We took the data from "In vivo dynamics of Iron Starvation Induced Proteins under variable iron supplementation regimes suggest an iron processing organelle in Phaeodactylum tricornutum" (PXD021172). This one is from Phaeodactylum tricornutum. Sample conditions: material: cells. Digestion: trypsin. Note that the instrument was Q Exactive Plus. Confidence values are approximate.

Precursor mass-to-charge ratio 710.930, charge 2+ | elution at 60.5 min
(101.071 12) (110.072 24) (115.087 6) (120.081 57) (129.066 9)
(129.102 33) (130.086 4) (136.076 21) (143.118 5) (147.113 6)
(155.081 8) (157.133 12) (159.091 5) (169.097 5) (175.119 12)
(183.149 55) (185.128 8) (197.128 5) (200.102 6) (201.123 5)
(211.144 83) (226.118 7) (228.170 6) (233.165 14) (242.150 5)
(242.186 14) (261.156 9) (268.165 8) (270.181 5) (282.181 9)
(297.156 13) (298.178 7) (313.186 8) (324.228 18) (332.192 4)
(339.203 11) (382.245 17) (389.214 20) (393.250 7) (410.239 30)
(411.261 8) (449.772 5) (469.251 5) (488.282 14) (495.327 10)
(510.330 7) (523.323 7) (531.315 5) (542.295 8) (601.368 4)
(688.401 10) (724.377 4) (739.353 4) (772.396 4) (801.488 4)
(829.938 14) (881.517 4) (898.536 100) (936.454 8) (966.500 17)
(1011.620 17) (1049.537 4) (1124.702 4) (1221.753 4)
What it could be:
* AGAPIIPLSIVGANK (0.99)
Theoretical neutral mass: 1419.8449 Da
Matched intensity: 48%
Backbone bonds with an ion: 13 of 14
Protein: 1-acyl-sn-glycerol-3-phosphate acyltransferase (PTTT1_LOCUS38410, A0A8J9T237)
Protein positions: 105-119
Organism: Phaeodactylum tricornutum
Residues the ladder does not order: A1-G2
Matched peaks:
(101.071 12)(a2) (110.072 24)(?) (115.087 6)(?) (120.081 57)(?) (129.066 9)(b2)
(129.102 33)(y1-H2O) (130.086 4)(y1-NH3) (136.076 21)(?) (143.118 5)(?) (147.113 6)(y1)
(155.081 8)(?) (157.133 12)(?) (159.091 5)(?) (169.097 5)(?) (175.119 12)(?)
(183.149 55)(?) (185.128 8)(?) (197.128 5)(?) (200.102 6)(b3) (201.123 5)(?)
(211.144 83)(?) (226.118 7)(internal GAP) (228.170 6)(?) (233.165 14)(?) (242.150 5)(?)
(242.186 14)(?) (261.156 9)(y2) (268.165 8)(?) (270.181 5)(internal IVG) (282.181 9)(internal API)
(297.156 13)(b4) (298.178 7)(internal PLS) (313.186 8)(?) (324.228 18)(internal PII) (332.192 4)(y3)
(339.203 11)(internal GAPI) (382.245 17)(a5) (389.214 20)(y4) (393.250 7)(?) (410.239 30)(b5)
(411.261 8)(internal IPLS) (449.772 5)(y9++) (469.251 5)(?) (488.282 14)(y5) (495.327 10)(a6)
(510.330 7)(internal PLSIV) (523.323 7)(b6) (531.315 5)(?) (542.295 8)(?) (601.368 4)(y6)
(688.401 10)(y7) (724.377 4)(?) (739.353 4)(?) (772.396 4)(?) (801.488 4)(y8)
(829.938 14)(?) (881.517 4)(y9-NH3) (898.536 100)(y9) (936.454 8)(?) (966.500 17)(?)
(1011.620 17)(y10) (1049.537 4)(?) (1124.702 4)(y11) (1221.753 4)(y12)